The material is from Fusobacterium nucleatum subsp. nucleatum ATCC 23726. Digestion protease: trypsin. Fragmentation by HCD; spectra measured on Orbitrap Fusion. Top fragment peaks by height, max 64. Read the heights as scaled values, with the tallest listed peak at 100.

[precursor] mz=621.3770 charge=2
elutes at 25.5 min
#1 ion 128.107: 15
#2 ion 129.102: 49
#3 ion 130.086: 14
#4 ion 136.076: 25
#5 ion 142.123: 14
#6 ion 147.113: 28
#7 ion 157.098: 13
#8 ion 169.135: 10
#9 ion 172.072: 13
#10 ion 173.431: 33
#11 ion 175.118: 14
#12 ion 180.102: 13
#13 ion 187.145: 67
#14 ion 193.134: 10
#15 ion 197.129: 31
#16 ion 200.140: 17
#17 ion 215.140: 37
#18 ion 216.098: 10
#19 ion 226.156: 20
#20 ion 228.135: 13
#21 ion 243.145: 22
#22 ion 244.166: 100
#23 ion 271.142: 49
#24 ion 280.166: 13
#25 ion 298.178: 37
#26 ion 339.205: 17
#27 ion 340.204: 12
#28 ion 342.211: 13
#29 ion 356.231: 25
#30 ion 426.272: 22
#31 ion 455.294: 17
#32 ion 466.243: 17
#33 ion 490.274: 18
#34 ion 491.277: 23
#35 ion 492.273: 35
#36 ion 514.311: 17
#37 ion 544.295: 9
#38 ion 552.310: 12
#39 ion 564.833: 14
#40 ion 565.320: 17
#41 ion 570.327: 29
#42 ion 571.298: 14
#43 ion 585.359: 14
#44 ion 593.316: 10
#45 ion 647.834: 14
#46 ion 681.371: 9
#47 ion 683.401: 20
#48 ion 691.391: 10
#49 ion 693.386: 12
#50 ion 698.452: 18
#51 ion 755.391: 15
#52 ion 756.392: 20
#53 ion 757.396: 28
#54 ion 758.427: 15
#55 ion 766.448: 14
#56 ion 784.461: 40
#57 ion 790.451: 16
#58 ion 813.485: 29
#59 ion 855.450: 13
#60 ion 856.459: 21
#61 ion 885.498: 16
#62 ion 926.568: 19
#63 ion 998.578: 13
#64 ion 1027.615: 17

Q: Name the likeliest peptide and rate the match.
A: ITTLDLNKVPK
Confidence in the match: firm, 99%
Competing matches: nothing close

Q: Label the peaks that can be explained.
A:
  244.166 y2
  187.145 a2
  129.102 y1-H2O
  298.178 b3-H2O
  215.140 b2
  197.129 b2-H2O
  813.485 y7
  147.113 y1
  356.231 LNK internal
  491.277 b9-NH3 2+
  226.156 y2-H2O
  926.568 y8
  698.452 y6
  514.311 y9 2+
  1027.615 y9
  130.086 y1-NH3
  564.833 y10 2+
  998.578 b9
  544.295 b5

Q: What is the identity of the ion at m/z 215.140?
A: The ion b2 accounts for m/z 215.140: the first 2 residues (IT), charge 1+.

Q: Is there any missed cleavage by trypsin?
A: 1 missed: after K8.